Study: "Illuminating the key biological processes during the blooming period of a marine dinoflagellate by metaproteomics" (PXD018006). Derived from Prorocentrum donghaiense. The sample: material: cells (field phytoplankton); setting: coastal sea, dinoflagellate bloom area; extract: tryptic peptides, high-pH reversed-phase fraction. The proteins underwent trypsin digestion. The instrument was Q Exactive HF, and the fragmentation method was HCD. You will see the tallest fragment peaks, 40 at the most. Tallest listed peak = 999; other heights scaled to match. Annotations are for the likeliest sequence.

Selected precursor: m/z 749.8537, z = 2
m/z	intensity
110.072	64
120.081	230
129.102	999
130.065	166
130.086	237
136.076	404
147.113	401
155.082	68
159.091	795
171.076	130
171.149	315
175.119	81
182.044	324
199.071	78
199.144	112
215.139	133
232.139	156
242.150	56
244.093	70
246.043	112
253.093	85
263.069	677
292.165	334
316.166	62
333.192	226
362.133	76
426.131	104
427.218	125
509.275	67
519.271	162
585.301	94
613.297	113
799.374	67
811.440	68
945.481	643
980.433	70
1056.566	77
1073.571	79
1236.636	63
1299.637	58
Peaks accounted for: 147.113 [y1], 333.192 [y2], 519.271 [y3], 945.481 [y7], 1073.571 [y8], 1236.636 [y9], 263.069 [b2], 426.131 [b3], 980.433 [b8], 129.102 [y1-H2O], 130.086 [y1-NH3], 316.166 [y2-NH3], 199.071 [b2-CH4SO], 362.133 [b3-CH4SO], 215.139 [internal LT], 292.165 [internal YK], 427.218 [internal PLTD], 613.297 [internal PLTDW], 799.374 [internal PLTDWW], 136.076 [imm. Y], 159.091 [imm. W]
Plausible peptides:
1. DM(+15.99)YKPLTDWWK [99%]
Modified residues: oxidation on M2
Error: -2.3 ppm
Share of listed intensity explained: 72%
Measured neutral mass: 1497.693 Da
Residues whose order the peaks leave open: D1-M2, P5-D8